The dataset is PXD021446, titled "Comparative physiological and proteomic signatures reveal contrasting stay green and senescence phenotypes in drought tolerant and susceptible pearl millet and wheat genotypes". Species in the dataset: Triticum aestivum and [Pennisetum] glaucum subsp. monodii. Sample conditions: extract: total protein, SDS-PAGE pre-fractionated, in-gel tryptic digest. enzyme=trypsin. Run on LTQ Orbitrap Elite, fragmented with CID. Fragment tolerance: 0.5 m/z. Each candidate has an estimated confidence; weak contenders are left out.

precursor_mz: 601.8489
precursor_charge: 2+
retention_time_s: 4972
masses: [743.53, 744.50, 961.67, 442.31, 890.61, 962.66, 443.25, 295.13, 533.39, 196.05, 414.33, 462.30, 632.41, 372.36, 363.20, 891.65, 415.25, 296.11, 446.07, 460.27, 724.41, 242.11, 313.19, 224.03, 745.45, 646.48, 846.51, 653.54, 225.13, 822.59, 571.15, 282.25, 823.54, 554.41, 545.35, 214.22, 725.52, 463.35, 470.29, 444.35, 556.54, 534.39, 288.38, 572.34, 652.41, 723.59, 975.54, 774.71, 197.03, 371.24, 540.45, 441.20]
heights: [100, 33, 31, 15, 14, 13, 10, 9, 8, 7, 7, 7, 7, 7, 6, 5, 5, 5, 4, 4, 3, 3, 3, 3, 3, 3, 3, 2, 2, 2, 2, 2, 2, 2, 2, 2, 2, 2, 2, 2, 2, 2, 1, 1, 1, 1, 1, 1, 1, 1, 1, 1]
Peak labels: 363.20: y3 | 462.30: y4 | 533.39: y5 | 646.48: y6 | 743.53: y7 | 372.36: y7(2+) | 890.61: y8 | 446.07: y8(2+) | 961.67: y9 | 242.11: b2 | 313.19: b3 | 460.27: b4 | 224.03: b2-H2O | 295.13: b3-H2O | 442.31: b4-H2O | 653.54: b6-NH3 | 724.41: b7-NH3 | 463.35: y4 13C | 534.39: y5 13C | 744.50: y7 13C | 891.65: y8 13C | 962.66: y9 13C
Peptide: QIAFPLAVTSR [near certain]
Modifications: none | Mass error: +1.1 ppm | Backbone bonds with an ion: 7 of 10 | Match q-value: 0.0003 | Neutral mass: 1201.683 Da